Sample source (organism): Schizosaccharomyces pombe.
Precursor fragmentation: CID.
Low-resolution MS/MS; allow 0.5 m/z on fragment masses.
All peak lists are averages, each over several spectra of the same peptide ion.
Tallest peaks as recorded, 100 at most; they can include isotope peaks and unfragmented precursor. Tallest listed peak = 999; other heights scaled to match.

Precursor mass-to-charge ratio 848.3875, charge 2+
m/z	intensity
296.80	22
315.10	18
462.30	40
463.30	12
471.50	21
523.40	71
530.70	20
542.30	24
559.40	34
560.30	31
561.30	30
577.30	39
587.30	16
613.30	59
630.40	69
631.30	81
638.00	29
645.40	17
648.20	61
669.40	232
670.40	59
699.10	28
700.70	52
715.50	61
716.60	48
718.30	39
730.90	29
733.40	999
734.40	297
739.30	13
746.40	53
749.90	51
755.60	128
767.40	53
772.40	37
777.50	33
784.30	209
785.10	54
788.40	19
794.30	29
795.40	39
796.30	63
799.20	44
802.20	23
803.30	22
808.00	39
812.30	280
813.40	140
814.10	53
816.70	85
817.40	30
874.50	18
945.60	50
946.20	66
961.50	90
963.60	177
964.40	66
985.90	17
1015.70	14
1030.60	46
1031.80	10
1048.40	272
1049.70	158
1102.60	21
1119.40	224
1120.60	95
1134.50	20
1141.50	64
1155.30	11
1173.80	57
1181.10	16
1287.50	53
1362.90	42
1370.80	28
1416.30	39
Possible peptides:
1. SVM(+15.99)NEASLDPLNM(+15.99)SR 0.99
Elemental formula: C67H114N20O27S2
Calculated mass: 1694.7604 Da
Bond coverage: 7 of 14
Protein match: Multisubstrate pseudouridine synthase 7 (pus7, O74343)
Protein positions: 565-579
Species: Schizosaccharomyces pombe
Stretches of unproven order: S1-V2, M3-E5, L8-D9, P10-L11, M13-R15
Marked peaks: 733.40: y6, 734.40: y6 isotope, 1048.40: y9, 1119.40: y10, 963.60: b9, 755.60: y13 2+, 1120.60: y10 isotope, 961.50: y8, 631.30: b6-NH3, 523.40: y4, 630.40: b6-H2O, 964.40: b9 isotope, 648.20: b6, 715.50: y6-H2O, 1287.50: b12, 1030.60: y9-H2O, 718.30: b7-NH3, 577.30: b5, 559.40: b5-H2O, 1102.60: y10-NH3